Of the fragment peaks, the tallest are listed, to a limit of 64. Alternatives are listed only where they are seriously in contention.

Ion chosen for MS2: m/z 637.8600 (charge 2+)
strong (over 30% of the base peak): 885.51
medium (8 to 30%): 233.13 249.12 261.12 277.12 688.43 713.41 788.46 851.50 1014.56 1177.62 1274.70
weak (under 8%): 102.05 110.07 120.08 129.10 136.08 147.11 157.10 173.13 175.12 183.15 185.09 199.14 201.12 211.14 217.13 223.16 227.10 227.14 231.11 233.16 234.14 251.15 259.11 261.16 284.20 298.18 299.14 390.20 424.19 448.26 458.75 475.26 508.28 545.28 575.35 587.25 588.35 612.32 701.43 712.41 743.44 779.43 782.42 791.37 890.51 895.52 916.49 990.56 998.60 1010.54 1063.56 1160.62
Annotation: 175.12 [y1 +R], 475.26 [y4 +NVS], 588.35 [y5 +L], 701.43 [y6 +I], 788.46 [y7 +S], 885.51 [y8 +P], 998.60 [y9 +I], 277.12 [b2 +EF], 390.20 [b3 +I], 259.11 [b2-H2O], 102.05 [a1], 249.12 [a2], 157.10 [int PS-CO], 173.13 [int SI-CO], 183.15 [int IP-CO], 185.09 [int PS], 201.12 [int SI], 211.14 [int IP], 233.16 [int FI-CO], 261.16 [int FI], 298.18 [int IPS], 120.08 [F immonium]
Match: EFIPSILNVSR
How sure: 0.99
Mods: none
Molecular formula: C58H95N15O17
Theoretical neutral mass: 1273.7030 Da
Precursor mass error: +1.9 ppm
Matched intensity: 49%
Bonds covered: 7 of 10
Precursor neutral mass: 1273.705 Da

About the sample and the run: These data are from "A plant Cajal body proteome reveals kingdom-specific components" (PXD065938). Sample from Nicotiana benthamiana. The sample: material: leaf nuclear fractions and isolated Cajal bodies; extract: fluorescence-activated sorted nuclei and particles, crosslink reversed; method: label-free, Orbitrap Exploris 480, top20 HCD; pooled peak list. Protease for the digest: trypsin. Charge deconvolution was applied to those fragments whose charge was readable.